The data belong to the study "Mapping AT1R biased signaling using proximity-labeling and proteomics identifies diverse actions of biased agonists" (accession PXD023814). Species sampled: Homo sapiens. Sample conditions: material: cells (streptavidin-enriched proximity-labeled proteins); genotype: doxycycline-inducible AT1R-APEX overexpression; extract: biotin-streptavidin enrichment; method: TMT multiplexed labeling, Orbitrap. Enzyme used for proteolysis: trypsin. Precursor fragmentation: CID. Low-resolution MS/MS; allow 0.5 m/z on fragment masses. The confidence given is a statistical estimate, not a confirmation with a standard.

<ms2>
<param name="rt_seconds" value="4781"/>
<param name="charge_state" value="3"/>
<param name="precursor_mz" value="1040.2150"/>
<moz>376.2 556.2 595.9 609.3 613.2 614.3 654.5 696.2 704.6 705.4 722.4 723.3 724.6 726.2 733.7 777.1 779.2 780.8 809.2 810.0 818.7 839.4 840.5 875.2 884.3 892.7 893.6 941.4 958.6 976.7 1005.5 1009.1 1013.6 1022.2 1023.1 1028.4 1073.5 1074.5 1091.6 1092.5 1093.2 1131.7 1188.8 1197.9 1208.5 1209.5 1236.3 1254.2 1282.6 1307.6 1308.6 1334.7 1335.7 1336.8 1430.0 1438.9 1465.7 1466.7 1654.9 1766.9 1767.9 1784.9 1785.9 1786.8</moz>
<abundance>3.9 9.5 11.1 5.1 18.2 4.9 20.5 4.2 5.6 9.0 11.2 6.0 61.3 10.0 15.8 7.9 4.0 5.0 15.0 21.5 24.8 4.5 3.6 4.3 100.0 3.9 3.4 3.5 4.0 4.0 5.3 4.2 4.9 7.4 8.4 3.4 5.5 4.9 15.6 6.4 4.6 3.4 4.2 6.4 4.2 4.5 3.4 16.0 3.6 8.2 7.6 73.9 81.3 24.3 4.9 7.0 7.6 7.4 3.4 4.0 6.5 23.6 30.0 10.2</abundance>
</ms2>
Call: [+229.1629]-NVIATETSYVTGSTMPPTTVILGPSQPQ
Posterior probability: 90%
Modifications: a TMT 6/10/11-plex tag on the N-terminus
Intensity explained: 48%
Bond coverage: 7 of 27
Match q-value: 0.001
Protein match: Desmoglein-2 (DSG2, Q14126)
Fragment assignments:
* 556.2 = y5
* 613.2 = y6
* 726.2 = y7
* 1334.7 = y13
* 958.6 = b7
* 1208.5 = b9
* 1307.6 = b10
* 654.5 = b10++
* 1784.9 = b15
* 609.3 = b4-H2O
* 1766.9 = b15-H2O
* 1767.9 = b15-NH3
* 884.3 = b15-H2O++
* 724.6 = y14-H2O++ or b12-H2O++
* 614.3 = y6 M+1
* 1308.6 = b10 M+1
* 1785.9 = b15 M+1